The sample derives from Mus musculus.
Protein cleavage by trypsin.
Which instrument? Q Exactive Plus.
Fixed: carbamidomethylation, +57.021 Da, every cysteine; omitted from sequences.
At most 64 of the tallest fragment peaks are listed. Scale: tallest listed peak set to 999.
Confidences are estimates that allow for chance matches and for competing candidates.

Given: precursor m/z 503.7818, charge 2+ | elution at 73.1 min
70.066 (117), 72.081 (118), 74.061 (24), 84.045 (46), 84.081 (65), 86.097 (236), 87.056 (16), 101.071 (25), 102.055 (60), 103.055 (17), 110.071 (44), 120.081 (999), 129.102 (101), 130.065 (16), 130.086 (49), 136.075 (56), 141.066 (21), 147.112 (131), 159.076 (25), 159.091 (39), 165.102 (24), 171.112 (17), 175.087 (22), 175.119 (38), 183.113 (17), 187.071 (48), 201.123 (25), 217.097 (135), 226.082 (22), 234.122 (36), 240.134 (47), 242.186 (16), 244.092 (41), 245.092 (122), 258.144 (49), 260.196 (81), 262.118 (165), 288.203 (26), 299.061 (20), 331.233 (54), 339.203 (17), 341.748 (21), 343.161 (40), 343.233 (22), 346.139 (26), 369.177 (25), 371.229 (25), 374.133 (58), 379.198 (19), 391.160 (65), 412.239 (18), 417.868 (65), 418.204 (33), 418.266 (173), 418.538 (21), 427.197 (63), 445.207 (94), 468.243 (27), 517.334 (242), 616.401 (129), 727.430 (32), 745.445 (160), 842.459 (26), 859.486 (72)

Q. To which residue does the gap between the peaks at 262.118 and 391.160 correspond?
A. Here the gap is 129.042, a match for glutamate (E) with its residue mass of 129.043.

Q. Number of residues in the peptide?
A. 9 residues long.

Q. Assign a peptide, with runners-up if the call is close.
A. FNEVVSALK [99%]

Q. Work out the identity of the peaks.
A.
72.081,Imm-V
84.045,Imm-E-H2O
84.081,Imm-K-NH3
86.097,Imm-L/I
87.056,Imm-N
102.055,Imm-E
120.081,Imm-F
129.102,y1-H2O
130.086,y1-NH3
141.066,int(SA-H2O)
147.112,y1
159.076,int(SA)
201.123,y4-NH3++
226.082,int(NE-H2O)
234.122,a2
240.134,int(VSA-H2O)
242.186,y2-H2O
244.092,int(NE)
245.092,b2-NH3
258.144,int(VSA)
260.196,y2
262.118,b2
331.233,y3
343.161,int(NEV)
371.229,int(VSAL)
374.133,b3-NH3
391.160,b3
418.266,y4
517.334,y5
616.401,y6
727.430,y7-H2O
745.445,y7
842.459,y8-NH3
859.486,y8

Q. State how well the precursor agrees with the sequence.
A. The theoretical value, m/z 503.7820, yields a relative error of -0.4 ppm.

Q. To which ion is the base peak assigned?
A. The signal at m/z 120.081 corresponds to Imm-F, namely the immonium ion of phenylalanine.

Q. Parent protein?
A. Unconventional myosin-VI (Myo6, Q64331), residues 853 to 861.